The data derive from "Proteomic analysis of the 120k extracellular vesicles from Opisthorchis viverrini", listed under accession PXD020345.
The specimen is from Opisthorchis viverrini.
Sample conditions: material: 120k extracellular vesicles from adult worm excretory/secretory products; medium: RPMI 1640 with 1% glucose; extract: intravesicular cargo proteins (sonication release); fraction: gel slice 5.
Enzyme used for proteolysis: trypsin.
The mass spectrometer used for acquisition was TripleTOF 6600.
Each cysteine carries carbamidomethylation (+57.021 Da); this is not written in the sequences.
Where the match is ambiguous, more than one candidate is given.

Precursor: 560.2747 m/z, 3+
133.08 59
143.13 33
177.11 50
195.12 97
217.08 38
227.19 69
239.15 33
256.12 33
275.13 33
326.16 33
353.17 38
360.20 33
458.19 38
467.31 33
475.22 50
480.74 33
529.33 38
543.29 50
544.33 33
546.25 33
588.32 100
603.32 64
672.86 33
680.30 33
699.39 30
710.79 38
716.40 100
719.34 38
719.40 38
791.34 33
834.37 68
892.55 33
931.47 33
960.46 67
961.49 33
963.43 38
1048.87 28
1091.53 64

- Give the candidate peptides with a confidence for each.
  RVAEFLEDMIDGQR 99%

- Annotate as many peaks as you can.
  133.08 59 unassigned
143.13 33 unassigned
177.11 50 unassigned
195.12 97 unassigned
217.08 38 unassigned
227.19 69 unassigned
239.15 33 b2-NH3
256.12 33 unassigned
275.13 33 unassigned
326.16 33 unassigned
353.17 38 unassigned
360.20 33 y3
458.19 38 y4-NH3
467.31 33 unassigned
475.22 50 y4
480.74 33 b8++
529.33 38 unassigned
543.29 50 unassigned
544.33 33 unassigned
546.25 33 b9++
588.32 100 y5
603.32 64 b5
672.86 33 unassigned
680.30 33 b12-NH3++
699.39 30 b6-NH3
710.79 38 unassigned
716.40 100 b6
719.34 38 y6
719.40 38 unassigned
791.34 33 unassigned
834.37 68 y7
892.55 33 unassigned
931.47 33 unassigned
960.46 67 b8
961.49 33 unassigned
963.43 38 y8
1048.87 28 unassigned
1091.53 64 b9

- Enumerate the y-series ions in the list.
  y3, y4, y5, y6, y7 and y8.